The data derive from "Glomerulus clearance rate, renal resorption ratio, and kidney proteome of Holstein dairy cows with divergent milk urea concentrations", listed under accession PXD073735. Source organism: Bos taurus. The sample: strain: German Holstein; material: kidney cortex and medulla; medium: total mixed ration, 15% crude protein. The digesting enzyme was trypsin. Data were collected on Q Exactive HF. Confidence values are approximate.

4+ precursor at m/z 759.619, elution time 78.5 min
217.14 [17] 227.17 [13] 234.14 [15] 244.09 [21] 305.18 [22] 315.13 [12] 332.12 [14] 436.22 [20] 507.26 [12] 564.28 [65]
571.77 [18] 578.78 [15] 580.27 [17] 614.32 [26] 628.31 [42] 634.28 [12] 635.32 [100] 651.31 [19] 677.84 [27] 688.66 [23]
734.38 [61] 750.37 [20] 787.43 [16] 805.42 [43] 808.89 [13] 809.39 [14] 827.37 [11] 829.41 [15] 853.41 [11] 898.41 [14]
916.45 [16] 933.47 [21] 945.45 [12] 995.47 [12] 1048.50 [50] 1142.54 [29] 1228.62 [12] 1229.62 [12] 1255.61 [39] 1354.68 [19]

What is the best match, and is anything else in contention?
VSM[+15.9949]ELGGHAPFIVFDSANVDQAVAGAMASK
Confidence: 99%

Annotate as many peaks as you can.
234.14  y2
305.18  y3
436.22  y4
507.26  y5
564.28  y6
635.32  y7
734.38  y8
805.42  y9
933.47  y10
1048.50  y11
827.37  b8
898.41  b9
995.47  b10
1142.54  b11
571.77  b11²⁺
1255.61  b12
628.31  b12²⁺
1354.68  b13
677.84  b13²⁺
808.89  b15²⁺
916.45  y10-NH3
244.09  int DQ
315.13  int DQA
809.39  b15²⁺+i

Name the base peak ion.
m/z 635.32: y7, the last 7 residues (AGAMASK), charge 1+.

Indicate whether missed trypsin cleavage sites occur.
None were missed.

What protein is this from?
Succinate-semialdehyde dehydrogenase (ALDH5A1, A0AAA9TXM1), residues 294 to 323.

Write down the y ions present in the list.
y2, y3, y4, y5, y6, y7, y8, y9, y10 and y11.